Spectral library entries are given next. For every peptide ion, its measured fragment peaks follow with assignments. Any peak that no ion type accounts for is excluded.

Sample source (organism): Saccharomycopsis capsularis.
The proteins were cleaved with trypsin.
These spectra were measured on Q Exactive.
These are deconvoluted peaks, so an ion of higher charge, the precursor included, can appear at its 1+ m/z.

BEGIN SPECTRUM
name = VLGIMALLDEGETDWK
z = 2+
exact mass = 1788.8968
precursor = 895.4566
 Peak m/z    Height       ion
  270.181       100        b3
  185.164        76        a2
  213.159        50        b2
  333.192        42        y2
  129.102        27    y1-H2O
  143.118        25 internal LG-CO
 1092.473        24        y9
  355.270        24        a4
  159.091        22     imm W
  147.113        22        y1
  302.153        22 internal GIM
  284.197        20 internal LGI
  735.327        17        y6
 1407.627        15       y12
  316.167        15    y2-NH3
  104.053        13     imm M
  448.220        12        y3
 1205.556        12       y10
  383.264        11        b4
  130.086        11    y1-NH3
  373.190        11 internal GIMA
  549.265        11        y4
  187.071        10 internal EG
  585.344         9        b6
  203.085         8 internal MA
  217.137         8 internal IM-CO
  789.370         7     y14++
  229.117         7 internal LD
  245.131         7 internal IM
  201.124         6 internal LD-CO
  171.112         6 internal LG
END SPECTRUM
Match confidence: very strong

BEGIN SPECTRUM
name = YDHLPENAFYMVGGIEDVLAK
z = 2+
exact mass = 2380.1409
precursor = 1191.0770
 Peak m/z    Height       ion
  416.155       100        b3
  110.071        29     imm H
  529.239        23        b4
  398.144        23    b3-H2O
  501.245        18        a4
 1852.901        18       y17
  218.150        11        y2
  251.150        11 internal HL
  223.155         8 internal HL-CO
  901.493         7        y9
  147.112         7        y1
  129.102         6    y1-H2O
  331.234         6        y3
  430.302         4        y4
  511.228         4    b4-H2O
  120.081         4     imm F
  136.076         4     imm Y
  130.087         3    y1-NH3
  366.176         3 internal DHL
 2103.017         3       y19
  253.094         2 internal DH
  227.102         2 internal PE
  341.145         2 internal PEN
  545.325         2        y5
  412.182         2 internal PENA
  200.139         2    y2-H2O
  228.134         2 internal GGI
  844.481         2        y8
 1480.664         2       b12
 1000.567         1       y10
 1087.473         1        b9
 1294.674         1       y12
 1512.778         1       y14
  245.077         1 internal ED
END SPECTRUM
Match confidence: very strong

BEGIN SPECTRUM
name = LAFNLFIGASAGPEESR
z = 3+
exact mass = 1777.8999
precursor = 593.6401
 Peak m/z    Height       ion
  120.081       100     imm F
  674.306        98        y6
  617.287        89        y5
  745.344        32        y7
  262.150        30        y2
  157.133        22        a2
  520.234        19        y4
  198.086        17 internal GAS-H2O
  832.369        17        y8
  391.192        16        y3
  175.118        15        y1
  185.128        14        b2
  375.202        12 internal FNL
  446.239         9        b4
  542.295         8    b5-NH3
  226.118         7 internal AGP
  102.055         7     imm E
  706.384         7        b6
  657.276         7    y6-NH3
  333.154         6 internal AFN
  158.092         5    y1-NH3
  216.098         5 internal GAS
  245.126         5    y2-NH3
END SPECTRUM
Match confidence: very strong

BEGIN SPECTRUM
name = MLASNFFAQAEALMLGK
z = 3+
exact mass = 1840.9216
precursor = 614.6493
 Peak m/z    Height       ion
  120.080       100     imm F
  217.137        24        a2
  204.134        18        y2
  317.217        13        y3
  129.102        13    y1-H2O
  245.132        12        b2
  101.071        10     imm Q
  147.113        10        y1
  104.053         9     imm M
  448.257         9        y4
  664.303         8        b6
  632.376         7        y6
  832.448         4        y8
  102.055         4     imm E
  561.333         4        y5
  471.756         4  y9-H2O++
END SPECTRUM
Match confidence: very strong

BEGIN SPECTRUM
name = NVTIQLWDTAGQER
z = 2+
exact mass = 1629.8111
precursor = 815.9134
 Peak m/z    Height       ion
  297.155       100    b3-H2O
  186.123        83        a2
  962.431        78        y8
  214.118        66        b2
  661.324        61        y6
  776.351        45        y7
 1075.516        34        y9
  315.165        32        b3
  187.144        30 internal TI-CO
 1203.580        27       y10
  175.119        26        y1
  410.239        25    b4-H2O
  489.243        19        y4
  343.198        17 internal TIQ
  215.139        17 internal TI
  101.071        17     imm Q
  560.277        15        y5
  242.150        14 internal IQ
 1186.543        10   y10-NH3
  159.092        10     imm W
  197.129         9 internal TI-H2O
 1417.689         7       y12
  807.395         7 precursor-NH3++
  201.124         6 internal VT
  197.092         6    b2-NH3
  112.087         5 imm R-NH3
  428.251         5        b4
  806.904         5 precursor-H2O++
  432.222         4        y3
  325.186         4 internal TIQ-H2O
END SPECTRUM
Match confidence: very strong

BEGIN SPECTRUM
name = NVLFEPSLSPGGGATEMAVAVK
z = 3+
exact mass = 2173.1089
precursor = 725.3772
 Peak m/z    Height       ion
  186.123       100        a2
 1187.605        98       y13
  214.118        52        b2
  147.113        44        y1
  120.081        41     imm F
  327.202        39        b3
  130.086        26    y1-NH3
  129.102        25    y1-H2O
  317.218        22        y3
  848.447        19        y8
  185.092        19 internal PS
  385.206        15 internal PSLS
  155.081        15 internal PG
  261.158        14 internal LF
 1090.532        14       y12
  618.358        13        y6
  277.115        12 internal FE
  390.200        12 internal LFE
  167.081        12 internal PS-H2O
  127.087        12 internal PG-CO
 1033.526        11       y11
  102.055        11     imm E
  747.399        11        y7
  246.181        10        y2
  233.165        10 internal LF-CO
  212.103        10 internal PGG
  171.113        10 internal AV
 1911.873         9   b20-NH3
  201.123         9 internal SL
  157.097         9 internal PS-CO
  173.129         8 internal SL-CO
  603.303         8        b5
  269.124         8 internal PGGG
  340.159         8 internal PGGGA
  585.298         8    b5-H2O
  416.286         7        y4
  230.113         6 internal GAT
  976.505         5       y10
  209.092         5 internal EP-H2O
  487.321         5        y5
  173.092         5 internal AT
  143.118         5 internal AV-CO
  242.114         5 internal SPG
  629.310         4 y14-NH3++
  244.165         4      y5++
  229.155         3    y2-NH3
  227.103         3 internal EP
  474.268         3        b4
  787.392         3        b7
END SPECTRUM
Match confidence: very strong